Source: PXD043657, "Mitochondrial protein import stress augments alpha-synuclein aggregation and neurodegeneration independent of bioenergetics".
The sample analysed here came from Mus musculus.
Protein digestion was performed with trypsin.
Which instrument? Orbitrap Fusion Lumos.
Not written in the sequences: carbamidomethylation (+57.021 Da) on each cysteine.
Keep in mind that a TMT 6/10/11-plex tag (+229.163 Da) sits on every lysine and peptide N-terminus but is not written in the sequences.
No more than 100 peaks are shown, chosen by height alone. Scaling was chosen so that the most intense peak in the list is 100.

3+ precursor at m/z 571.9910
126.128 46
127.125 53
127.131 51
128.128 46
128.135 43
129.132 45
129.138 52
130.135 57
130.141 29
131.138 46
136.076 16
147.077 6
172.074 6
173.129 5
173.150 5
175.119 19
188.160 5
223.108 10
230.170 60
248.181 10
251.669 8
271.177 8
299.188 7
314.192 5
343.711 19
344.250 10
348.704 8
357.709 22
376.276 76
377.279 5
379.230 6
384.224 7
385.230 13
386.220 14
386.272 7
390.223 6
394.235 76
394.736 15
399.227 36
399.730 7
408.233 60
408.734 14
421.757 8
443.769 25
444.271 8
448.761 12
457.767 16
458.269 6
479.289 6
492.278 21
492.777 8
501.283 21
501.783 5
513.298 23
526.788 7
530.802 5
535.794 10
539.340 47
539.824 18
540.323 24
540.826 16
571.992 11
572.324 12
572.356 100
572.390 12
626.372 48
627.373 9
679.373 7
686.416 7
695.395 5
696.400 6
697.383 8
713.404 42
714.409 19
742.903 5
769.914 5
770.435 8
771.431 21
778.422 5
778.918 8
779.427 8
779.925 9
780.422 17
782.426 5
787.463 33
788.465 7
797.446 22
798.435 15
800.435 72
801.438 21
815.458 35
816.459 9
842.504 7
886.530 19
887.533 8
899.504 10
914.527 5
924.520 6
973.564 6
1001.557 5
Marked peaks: reporter at 126.128, reporter at 127.125, reporter at 127.131, reporter at 128.128, reporter at 128.135, reporter at 129.132, reporter at 129.138, reporter at 130.135, reporter at 130.141, reporter at 131.138, imm. Y at 136.076, cleaved tag at 230.170, b4(2+) at 314.192, b5-H2O(2+) at 348.704, b5(2+) at 357.709, y1 at 376.276, y1+i at 377.279, b1 at 386.272, b6-H2O(2+) at 399.227, b6-H2O(2+)+i at 399.730, b6(2+) at 408.233, b6(2+)+i at 408.734, b7-H2O(2+) at 448.761, b7(2+) at 457.767, b7(2+)+i at 458.269, b8-H2O(2+) at 492.278, b8-H2O(2+)+i at 492.777, b8(2+) at 501.283, b8(2+)+i at 501.783, b3-NH3 at 513.298, b9-H2O(2+) at 535.794, y2 at 539.340, precursor(3+) at 571.992, precursor(3+)+i at 572.324, y3 at 626.372, y3+i at 627.373, y4-H2O at 695.395, b5-H2O at 696.400, b5-NH3 at 697.383, y4 at 713.404, y4+i at 714.409, y5-H2O at 782.426, a6 at 787.463, a6+i at 788.465, b6-H2O at 797.446, b6-NH3 at 798.435, y5 at 800.435, y5+i at 801.438, b6 at 815.458, b6+i at 816.459, a7 at 886.530, a7+i at 887.533, y6 at 899.504, b7 at 914.527, a8 at 973.564, b8 at 1001.557
Candidate peptides:
- RGSPSTVSSSYK [99%]
Calculated mass: 1712.9463 Da
Error: +2.8 ppm
Source protein: Neurofilament medium polypeptide (Nefm, P08553)
Protein's organism: Mus musculus
Measured neutral mass: 1712.951 Da
Order not shown by the fragments: G2-P4